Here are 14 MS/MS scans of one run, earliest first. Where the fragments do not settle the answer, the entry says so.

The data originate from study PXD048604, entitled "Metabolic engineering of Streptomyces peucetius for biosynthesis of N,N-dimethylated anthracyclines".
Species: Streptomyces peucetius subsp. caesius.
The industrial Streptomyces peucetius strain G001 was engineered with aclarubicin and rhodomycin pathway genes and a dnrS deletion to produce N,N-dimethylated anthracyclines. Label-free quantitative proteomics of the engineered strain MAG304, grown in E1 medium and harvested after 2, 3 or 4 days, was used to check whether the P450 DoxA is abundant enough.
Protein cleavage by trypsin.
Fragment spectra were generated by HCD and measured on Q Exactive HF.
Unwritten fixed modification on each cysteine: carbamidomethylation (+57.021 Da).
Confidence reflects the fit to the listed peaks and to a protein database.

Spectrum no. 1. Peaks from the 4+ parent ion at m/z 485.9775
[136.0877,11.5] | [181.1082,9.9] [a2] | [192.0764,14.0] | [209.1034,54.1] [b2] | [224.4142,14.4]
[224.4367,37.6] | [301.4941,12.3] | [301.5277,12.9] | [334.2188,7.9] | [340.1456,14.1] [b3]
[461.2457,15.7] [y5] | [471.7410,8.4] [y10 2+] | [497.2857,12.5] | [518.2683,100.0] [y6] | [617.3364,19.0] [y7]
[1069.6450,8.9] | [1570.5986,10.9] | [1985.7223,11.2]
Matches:
#1 AHMEEDTGKSTHVGGATGR (90%)
Precursor error: +0.1 ppm
Intensity explained: 59%
Cleavages seen: 6 of 18
Precursor neutral mass: 1939.881 Da

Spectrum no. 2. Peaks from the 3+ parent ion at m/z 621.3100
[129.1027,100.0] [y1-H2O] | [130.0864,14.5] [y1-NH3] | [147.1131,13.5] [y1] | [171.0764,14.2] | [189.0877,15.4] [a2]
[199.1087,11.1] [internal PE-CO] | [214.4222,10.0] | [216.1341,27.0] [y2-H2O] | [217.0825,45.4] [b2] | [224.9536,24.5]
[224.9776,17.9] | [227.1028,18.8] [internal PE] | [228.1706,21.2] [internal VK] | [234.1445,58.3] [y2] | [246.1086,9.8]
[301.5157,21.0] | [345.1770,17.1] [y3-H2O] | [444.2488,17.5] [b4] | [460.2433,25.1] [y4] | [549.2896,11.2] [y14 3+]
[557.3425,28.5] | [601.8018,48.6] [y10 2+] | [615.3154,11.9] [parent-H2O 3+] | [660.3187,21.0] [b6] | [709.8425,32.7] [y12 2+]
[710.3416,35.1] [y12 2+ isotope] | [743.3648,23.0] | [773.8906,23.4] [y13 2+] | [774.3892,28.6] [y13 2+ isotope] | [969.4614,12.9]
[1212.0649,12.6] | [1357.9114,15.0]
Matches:
#1 TDVKTDVRTEEQPESK (90%)
Precursor error: +0.9 ppm
Intensity explained: 76%
Cleavages seen: 7 of 15
Precursor neutral mass: 1860.908 Da

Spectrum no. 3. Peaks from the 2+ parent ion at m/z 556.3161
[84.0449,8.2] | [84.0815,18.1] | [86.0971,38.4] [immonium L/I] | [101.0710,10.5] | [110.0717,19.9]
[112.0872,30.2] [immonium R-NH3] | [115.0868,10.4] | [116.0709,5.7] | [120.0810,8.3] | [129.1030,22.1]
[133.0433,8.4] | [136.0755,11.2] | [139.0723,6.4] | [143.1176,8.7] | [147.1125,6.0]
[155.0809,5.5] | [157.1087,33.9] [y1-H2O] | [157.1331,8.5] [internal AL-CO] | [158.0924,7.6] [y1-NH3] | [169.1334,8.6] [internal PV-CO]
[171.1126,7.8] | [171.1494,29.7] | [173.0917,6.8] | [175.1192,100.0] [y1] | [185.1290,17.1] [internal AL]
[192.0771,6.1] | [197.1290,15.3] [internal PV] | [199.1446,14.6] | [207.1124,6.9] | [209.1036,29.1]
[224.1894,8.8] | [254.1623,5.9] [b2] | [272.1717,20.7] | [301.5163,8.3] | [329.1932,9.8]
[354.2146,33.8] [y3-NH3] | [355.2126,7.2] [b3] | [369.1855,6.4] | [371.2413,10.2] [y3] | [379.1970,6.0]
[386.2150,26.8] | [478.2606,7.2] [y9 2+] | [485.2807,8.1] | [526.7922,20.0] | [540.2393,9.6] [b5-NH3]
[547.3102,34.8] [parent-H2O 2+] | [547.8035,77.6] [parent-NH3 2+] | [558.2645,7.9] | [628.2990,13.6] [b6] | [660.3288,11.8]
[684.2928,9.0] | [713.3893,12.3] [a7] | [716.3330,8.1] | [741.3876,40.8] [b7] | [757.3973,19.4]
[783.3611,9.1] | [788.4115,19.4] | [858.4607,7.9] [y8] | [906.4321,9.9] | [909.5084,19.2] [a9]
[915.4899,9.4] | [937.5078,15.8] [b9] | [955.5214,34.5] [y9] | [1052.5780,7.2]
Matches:
#1 RPTSDALPVR (99%)
Precursor error: +2.8 ppm
Intensity explained: 55%
Cleavages seen: 6 of 9
Precursor neutral mass: 1110.618 Da

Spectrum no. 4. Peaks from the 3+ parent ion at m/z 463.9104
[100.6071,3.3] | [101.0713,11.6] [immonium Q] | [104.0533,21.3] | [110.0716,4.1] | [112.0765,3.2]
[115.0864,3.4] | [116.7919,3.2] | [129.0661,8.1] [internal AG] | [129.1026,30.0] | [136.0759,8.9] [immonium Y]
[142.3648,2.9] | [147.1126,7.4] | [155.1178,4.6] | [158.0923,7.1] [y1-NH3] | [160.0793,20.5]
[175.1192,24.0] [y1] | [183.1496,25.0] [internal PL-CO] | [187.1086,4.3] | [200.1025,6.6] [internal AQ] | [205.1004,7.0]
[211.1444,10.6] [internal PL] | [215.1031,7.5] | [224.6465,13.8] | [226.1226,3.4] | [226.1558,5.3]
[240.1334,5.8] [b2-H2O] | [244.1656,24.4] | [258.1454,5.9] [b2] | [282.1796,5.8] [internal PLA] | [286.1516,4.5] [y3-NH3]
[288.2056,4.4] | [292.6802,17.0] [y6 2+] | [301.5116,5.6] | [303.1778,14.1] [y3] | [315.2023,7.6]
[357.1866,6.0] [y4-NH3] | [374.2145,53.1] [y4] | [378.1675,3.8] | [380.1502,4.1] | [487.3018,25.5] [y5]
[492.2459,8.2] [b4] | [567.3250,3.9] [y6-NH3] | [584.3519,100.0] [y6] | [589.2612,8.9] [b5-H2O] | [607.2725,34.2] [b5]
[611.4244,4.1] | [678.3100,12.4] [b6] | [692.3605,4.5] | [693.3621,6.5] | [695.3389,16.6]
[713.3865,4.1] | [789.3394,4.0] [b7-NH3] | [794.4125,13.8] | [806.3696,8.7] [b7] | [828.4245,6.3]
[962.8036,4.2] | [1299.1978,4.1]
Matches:
#1 KEYADAQPLAGAR (99%)
Precursor error: +3.3 ppm
Intensity explained: 62%
Cleavages seen: 9 of 12
Precursor neutral mass: 1388.709 Da

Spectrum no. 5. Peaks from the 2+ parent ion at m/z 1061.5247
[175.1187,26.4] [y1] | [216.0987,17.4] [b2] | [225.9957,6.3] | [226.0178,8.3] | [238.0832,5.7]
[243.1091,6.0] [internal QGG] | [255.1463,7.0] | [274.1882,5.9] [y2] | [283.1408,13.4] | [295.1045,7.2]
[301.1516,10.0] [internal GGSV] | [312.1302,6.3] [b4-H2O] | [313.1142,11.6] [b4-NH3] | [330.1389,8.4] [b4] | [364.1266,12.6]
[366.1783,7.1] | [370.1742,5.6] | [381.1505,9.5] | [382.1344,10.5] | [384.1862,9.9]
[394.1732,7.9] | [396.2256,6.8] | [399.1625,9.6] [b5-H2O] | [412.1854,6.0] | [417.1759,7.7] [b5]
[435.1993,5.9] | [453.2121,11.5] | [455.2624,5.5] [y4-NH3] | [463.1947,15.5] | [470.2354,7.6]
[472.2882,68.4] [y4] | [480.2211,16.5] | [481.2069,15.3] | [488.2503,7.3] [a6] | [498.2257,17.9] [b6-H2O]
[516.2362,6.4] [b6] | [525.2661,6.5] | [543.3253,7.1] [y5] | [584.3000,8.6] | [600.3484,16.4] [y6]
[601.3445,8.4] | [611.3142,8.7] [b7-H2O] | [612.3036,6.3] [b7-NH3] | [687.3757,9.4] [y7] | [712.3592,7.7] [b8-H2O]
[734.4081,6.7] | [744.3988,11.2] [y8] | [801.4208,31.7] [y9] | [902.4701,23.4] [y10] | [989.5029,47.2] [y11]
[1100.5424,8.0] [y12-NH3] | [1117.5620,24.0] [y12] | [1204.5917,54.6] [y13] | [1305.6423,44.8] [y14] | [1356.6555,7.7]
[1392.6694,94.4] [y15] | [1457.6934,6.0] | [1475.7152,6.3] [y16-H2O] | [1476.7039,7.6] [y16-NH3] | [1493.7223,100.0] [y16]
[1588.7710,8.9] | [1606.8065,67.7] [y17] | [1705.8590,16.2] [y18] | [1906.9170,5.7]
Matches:
#1 SQGGSVLTSTSQSTGGSGAPTVR (99%)
Precursor error: +2.4 ppm
Intensity explained: 76%
Cleavages seen: 19 of 22
Precursor neutral mass: 2121.035 Da

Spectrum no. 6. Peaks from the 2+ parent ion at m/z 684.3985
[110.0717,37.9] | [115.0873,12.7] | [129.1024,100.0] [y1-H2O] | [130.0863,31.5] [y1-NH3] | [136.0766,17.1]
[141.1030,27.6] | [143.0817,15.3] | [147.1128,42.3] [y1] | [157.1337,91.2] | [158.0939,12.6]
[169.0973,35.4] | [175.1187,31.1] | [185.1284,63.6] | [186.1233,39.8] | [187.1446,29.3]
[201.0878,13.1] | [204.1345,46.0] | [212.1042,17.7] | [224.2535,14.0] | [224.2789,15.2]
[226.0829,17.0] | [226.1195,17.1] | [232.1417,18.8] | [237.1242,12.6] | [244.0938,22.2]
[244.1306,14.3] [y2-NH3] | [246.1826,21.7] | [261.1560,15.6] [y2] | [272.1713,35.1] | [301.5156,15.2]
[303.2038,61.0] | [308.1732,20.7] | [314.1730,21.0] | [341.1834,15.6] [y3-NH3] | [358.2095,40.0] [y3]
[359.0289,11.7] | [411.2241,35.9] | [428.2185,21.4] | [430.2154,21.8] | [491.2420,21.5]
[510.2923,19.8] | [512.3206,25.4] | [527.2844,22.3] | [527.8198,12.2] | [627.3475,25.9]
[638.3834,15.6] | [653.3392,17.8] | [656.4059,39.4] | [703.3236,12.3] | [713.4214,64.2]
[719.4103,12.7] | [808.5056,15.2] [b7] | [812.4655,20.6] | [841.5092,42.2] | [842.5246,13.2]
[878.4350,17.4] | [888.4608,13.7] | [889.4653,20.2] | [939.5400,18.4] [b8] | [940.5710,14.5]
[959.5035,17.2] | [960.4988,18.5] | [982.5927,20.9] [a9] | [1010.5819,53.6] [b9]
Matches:
#1 LQRPTLVMAPNK (90%)
Precursor error: +5.1 ppm
Intensity explained: 22%
Cleavages seen: 5 of 11
From protein: UvrABC system protein B (uvrB, A0ABY6I3G2)
Precursor neutral mass: 1366.782 Da

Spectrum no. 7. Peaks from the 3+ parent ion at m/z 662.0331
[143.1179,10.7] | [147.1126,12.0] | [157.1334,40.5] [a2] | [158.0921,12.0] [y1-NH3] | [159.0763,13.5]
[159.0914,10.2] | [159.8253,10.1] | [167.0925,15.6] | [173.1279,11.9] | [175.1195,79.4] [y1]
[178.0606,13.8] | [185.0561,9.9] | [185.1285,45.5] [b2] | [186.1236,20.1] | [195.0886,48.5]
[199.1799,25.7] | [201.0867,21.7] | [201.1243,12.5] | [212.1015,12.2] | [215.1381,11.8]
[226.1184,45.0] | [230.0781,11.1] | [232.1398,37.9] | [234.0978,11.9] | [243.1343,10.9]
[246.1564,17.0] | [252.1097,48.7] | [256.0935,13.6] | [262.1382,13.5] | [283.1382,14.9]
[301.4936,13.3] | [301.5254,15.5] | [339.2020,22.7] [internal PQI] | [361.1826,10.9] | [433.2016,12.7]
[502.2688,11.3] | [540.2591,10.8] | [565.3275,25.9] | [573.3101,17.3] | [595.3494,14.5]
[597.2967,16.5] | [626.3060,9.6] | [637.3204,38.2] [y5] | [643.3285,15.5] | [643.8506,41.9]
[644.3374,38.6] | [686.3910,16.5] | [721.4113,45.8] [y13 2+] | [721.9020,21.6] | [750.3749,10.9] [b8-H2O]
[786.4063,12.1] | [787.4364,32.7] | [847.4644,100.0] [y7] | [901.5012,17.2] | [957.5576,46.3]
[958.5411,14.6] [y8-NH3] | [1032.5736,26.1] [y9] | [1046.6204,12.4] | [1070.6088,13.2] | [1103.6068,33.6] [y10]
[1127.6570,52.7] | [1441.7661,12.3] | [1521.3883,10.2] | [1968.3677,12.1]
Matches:
#1 IATGAEPQIAGKPLPPMHR (90%)
Precursor error: +2.6 ppm
Intensity explained: 32%
Cleavages seen: 7 of 18
From protein: HAD hydrolase-like protein (OGH68_07735, A0ABY6I3N8)
Precursor neutral mass: 1983.077 Da

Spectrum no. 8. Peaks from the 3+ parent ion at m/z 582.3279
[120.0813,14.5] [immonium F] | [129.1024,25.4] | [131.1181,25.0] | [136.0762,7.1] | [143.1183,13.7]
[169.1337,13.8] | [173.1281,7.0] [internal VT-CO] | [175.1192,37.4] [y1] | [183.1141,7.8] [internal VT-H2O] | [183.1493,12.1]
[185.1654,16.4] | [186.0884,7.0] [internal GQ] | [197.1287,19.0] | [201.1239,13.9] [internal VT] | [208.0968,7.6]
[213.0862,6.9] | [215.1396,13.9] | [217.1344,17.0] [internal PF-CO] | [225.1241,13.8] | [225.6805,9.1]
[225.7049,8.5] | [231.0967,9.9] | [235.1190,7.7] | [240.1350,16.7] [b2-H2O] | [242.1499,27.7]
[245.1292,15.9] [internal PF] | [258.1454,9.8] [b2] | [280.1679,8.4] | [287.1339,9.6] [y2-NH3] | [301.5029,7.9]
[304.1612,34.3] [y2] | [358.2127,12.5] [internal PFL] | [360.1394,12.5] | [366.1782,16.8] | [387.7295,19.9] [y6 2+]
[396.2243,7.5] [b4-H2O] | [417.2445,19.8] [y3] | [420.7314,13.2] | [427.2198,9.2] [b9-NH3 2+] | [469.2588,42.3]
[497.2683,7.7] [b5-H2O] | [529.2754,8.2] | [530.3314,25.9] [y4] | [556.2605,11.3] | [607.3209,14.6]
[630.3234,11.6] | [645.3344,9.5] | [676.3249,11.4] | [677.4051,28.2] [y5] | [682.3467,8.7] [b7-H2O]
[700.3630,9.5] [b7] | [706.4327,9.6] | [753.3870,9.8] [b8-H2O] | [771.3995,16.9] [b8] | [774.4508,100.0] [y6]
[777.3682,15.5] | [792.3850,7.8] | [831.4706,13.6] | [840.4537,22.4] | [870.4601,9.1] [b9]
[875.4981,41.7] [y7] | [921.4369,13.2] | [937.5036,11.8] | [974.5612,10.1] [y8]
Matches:
#1 EKGVTGQAVTPFLLER (99%)
Precursor error: +5.7 ppm
Intensity explained: 51%
Cleavages seen: 10 of 15
Precursor neutral mass: 1743.962 Da

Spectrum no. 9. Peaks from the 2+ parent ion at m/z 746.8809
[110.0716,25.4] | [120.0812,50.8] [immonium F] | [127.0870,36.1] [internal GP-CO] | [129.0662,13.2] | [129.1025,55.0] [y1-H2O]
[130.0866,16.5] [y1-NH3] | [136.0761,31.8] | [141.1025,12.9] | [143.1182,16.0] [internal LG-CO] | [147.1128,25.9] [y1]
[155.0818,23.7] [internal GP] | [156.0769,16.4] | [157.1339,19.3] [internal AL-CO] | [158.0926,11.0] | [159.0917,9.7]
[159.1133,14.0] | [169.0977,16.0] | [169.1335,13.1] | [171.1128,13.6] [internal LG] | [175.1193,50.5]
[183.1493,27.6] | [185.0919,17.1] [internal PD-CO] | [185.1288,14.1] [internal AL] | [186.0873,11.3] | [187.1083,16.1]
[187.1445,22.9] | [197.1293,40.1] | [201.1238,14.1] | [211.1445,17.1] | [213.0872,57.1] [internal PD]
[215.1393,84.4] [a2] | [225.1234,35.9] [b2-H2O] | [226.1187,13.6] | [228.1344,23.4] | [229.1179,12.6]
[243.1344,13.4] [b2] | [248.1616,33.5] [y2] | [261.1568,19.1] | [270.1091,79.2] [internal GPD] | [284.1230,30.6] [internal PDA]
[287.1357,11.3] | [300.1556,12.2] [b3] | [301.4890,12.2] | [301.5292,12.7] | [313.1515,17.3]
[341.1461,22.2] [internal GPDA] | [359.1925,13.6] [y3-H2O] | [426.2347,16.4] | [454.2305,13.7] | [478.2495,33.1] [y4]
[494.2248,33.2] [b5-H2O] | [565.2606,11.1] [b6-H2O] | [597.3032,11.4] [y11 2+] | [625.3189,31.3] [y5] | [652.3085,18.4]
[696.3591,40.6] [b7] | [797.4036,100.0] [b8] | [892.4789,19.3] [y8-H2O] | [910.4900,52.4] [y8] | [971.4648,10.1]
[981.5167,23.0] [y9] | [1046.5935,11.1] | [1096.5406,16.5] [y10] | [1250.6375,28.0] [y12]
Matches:
#1 ELGPDALTAFTETK (99%)
Precursor error: +1.0 ppm
Intensity explained: 66%
Cleavages seen: 11 of 13
From protein: Aldehyde dehydrogenase family protein (OGH68_06725, A0ABY6I5C3)
Precursor neutral mass: 1491.747 Da

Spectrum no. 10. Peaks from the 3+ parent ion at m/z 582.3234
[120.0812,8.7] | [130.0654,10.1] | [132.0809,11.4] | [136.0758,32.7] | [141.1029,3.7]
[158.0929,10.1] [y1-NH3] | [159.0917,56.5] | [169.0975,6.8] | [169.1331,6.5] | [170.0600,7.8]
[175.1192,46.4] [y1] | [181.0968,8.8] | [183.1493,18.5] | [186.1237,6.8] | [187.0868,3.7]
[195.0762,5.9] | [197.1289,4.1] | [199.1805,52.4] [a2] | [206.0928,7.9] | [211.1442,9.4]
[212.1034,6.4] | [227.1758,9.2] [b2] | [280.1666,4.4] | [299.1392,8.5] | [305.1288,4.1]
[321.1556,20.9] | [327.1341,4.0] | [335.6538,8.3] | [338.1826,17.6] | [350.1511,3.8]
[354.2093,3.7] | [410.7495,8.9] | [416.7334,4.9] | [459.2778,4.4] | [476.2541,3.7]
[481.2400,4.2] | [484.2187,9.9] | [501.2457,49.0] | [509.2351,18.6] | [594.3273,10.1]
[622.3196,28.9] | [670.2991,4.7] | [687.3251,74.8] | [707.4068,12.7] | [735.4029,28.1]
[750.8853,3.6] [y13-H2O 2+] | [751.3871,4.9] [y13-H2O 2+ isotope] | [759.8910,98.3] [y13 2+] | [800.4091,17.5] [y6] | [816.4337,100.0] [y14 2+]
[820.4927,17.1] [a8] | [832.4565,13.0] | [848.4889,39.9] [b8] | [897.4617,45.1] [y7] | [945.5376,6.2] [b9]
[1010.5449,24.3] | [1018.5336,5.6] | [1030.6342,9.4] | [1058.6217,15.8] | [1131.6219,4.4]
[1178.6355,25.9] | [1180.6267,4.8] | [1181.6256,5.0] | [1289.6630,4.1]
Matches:
#1 LLQLPPGEPVM[Oxidation]ELHR (30%)
#2 another sequence or form (70%)
Precursor neutral mass: 1743.948 Da

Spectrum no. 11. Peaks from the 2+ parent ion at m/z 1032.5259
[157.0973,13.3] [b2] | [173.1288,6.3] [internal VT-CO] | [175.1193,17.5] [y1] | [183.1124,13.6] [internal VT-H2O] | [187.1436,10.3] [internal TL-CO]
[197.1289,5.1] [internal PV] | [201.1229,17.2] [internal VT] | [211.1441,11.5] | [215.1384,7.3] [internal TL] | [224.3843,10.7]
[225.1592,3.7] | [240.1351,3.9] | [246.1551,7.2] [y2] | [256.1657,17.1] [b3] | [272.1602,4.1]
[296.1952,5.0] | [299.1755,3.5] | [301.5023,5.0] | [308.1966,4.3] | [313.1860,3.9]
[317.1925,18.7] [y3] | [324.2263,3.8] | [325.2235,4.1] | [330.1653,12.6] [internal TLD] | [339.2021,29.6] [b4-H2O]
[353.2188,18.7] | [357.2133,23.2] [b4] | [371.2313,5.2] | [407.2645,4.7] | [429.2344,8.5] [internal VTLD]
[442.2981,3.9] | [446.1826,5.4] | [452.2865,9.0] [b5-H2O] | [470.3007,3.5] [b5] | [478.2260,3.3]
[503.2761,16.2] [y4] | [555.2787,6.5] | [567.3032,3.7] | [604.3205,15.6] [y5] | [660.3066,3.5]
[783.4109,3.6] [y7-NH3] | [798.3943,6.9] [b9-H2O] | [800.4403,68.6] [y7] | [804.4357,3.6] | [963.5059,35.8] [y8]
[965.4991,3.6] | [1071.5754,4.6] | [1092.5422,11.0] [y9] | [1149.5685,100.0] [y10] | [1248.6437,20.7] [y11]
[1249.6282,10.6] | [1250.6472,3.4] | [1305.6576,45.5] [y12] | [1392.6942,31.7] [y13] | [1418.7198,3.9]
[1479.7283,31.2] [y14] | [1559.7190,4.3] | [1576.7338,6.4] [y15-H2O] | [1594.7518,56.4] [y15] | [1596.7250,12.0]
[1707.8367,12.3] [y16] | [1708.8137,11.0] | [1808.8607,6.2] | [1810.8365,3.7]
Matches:
#1 GVVTLDSSGVGEYPVTWAAR (99%)
Precursor error: +2.4 ppm
Intensity explained: 79%
Cleavages seen: 17 of 19
Precursor neutral mass: 2063.037 Da

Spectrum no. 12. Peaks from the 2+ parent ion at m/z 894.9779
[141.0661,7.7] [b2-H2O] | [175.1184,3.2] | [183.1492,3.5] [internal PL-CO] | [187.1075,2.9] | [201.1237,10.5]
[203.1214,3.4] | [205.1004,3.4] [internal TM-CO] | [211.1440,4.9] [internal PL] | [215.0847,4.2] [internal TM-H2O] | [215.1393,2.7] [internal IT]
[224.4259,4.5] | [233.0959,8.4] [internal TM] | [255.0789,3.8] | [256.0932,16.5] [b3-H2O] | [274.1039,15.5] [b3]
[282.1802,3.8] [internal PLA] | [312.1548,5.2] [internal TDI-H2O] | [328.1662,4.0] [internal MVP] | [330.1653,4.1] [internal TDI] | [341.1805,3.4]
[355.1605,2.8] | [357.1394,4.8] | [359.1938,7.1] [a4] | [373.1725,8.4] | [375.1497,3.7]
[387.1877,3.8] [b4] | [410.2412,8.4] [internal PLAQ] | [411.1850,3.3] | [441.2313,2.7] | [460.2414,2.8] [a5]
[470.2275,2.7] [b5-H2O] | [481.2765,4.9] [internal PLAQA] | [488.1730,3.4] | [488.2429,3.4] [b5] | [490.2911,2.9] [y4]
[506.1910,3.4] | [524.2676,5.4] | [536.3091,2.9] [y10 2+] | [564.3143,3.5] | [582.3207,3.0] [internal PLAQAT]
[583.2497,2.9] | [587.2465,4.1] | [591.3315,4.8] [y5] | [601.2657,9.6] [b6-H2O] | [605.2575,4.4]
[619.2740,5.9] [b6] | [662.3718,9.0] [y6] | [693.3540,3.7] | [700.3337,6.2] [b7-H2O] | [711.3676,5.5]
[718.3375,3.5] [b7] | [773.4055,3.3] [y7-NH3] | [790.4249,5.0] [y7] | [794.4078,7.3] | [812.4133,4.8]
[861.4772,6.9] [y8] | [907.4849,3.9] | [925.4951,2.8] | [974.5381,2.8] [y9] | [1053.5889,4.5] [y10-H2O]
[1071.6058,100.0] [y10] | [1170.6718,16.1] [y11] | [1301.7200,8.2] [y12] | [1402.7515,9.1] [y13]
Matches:
#1 GTDITMVPLAQATETLK (99%)
Precursor error: +4.1 ppm
Intensity explained: 74%
Cleavages seen: 11 of 16
Precursor neutral mass: 1787.941 Da

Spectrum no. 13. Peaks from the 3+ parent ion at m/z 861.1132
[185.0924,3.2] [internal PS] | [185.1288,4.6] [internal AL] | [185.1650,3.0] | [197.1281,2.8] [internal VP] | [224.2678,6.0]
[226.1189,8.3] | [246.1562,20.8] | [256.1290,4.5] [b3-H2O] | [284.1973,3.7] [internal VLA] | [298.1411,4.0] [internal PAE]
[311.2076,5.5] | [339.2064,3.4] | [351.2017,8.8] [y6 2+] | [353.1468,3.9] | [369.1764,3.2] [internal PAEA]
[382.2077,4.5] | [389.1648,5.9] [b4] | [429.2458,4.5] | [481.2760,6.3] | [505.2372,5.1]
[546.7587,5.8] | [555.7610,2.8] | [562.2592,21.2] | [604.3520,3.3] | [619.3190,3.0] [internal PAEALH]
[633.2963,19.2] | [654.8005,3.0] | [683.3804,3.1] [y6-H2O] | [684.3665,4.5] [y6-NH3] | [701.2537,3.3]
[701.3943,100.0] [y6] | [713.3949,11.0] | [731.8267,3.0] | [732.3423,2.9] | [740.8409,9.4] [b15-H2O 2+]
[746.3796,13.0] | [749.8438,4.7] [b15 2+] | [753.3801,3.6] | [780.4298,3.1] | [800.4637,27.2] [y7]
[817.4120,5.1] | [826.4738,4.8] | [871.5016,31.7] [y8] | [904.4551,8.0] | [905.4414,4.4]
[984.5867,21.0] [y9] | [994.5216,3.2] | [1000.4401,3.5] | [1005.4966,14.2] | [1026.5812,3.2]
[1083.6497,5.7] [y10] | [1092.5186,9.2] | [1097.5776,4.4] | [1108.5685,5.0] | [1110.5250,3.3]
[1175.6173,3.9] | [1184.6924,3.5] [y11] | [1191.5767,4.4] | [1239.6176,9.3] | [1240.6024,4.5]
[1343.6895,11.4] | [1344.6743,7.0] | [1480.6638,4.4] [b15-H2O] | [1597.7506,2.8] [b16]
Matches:
#1 ATTDPAEALHGADFTVLAVPSQTLR (90%)
Precursor error: -0.2 ppm
Intensity explained: 49%
Cleavages seen: 7 of 24
From protein: Glycerol-3-phosphate dehydrogenase [NAD(P)+] (gpsA, A0ABY6IG04)
Precursor neutral mass: 2580.318 Da

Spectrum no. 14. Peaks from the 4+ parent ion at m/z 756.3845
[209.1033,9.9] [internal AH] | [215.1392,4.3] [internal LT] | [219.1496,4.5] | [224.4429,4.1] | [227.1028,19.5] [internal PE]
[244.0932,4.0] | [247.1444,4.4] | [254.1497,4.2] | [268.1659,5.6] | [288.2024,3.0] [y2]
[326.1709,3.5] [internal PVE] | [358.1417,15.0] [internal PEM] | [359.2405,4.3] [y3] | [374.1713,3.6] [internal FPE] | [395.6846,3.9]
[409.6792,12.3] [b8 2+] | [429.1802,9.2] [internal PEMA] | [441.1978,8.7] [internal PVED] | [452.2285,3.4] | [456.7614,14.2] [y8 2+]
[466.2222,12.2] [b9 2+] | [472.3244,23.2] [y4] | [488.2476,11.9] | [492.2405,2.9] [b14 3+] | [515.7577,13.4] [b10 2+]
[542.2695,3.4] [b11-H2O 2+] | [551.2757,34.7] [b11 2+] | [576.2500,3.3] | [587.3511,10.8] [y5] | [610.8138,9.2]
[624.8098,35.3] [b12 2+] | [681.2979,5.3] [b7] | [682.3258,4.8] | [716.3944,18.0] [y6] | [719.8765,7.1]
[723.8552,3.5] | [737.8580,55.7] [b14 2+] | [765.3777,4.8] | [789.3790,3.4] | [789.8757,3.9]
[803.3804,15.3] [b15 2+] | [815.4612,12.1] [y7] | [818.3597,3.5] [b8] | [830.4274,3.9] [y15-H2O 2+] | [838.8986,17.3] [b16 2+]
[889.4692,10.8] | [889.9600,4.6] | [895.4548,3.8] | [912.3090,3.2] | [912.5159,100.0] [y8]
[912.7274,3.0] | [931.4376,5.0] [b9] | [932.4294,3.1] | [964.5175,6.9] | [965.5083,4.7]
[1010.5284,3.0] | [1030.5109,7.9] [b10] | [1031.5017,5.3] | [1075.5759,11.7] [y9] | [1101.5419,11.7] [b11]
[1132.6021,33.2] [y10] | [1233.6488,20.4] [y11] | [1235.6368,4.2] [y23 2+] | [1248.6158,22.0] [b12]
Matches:
#1 HSAEQGAHLVAFPEMALTGYPVEDLALR (99%)
Precursor error: +2.3 ppm
Intensity explained: 81%
Cleavages seen: 20 of 27
Precursor neutral mass: 3021.509 Da